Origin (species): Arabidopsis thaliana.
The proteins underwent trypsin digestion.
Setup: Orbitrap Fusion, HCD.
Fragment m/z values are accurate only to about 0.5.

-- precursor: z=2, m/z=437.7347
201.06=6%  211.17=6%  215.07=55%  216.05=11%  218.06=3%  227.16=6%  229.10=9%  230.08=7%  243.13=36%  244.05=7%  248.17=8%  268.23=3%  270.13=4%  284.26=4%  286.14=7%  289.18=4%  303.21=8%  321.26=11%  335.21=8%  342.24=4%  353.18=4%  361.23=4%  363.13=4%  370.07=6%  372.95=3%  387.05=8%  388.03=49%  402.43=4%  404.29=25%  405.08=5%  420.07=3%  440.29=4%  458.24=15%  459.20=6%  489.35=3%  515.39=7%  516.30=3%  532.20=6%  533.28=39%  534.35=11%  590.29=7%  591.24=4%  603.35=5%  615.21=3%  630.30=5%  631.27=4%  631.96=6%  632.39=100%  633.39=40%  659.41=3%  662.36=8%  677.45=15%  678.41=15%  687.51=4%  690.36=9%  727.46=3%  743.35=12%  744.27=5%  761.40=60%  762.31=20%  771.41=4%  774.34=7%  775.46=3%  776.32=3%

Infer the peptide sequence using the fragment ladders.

From precursor m/z 437.7347 and charge 2+, the neutral mass comes to 873.455 Da.

The y series is read from the C-terminus and starts from water plus a proton (19.018):
y 303.21: +284.19 = possibly F + H, or H + M(+15.99), or K/Q + R (order not shown)
y 404.29: +101.08 = T
y 533.28: +128.99 = E
y 632.39: +99.11 = V
y 761.40: +129.01 = E
From the final y ion to the whole peptide (MH+): 113.06 = L/I

The b ions, taken from the N-terminus, build up from a proton (1.007):
b2 243.13: +242.12 = possibly E + L/I, or K/Q + N (order not shown)
b3 342.24: +99.11 = V

From these steps alone: LEVET<gap 284.19>. Mass does not tell L from I, so L stands for either.

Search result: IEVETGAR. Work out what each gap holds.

284.19 Da is GAR, whose residues add up to 284.160.
Whole peptide: calculated 873.456 Da, measured 873.455.

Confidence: 0.99
Labelled peaks:
- a2, 215.07
- y2-NH3, 229.10
- b2, 243.13
- y3-NH3, 286.14
- y3, 303.21
- b3, 342.24
- y4, 404.29
- y5, 533.28
- y5 M+1, 534.35
- y6, 632.39
- y6 M+1, 633.39
- y7-H2O, 743.35
- y7-H2O M+1, 744.27
- y7, 761.40
- y7 M+1, 762.31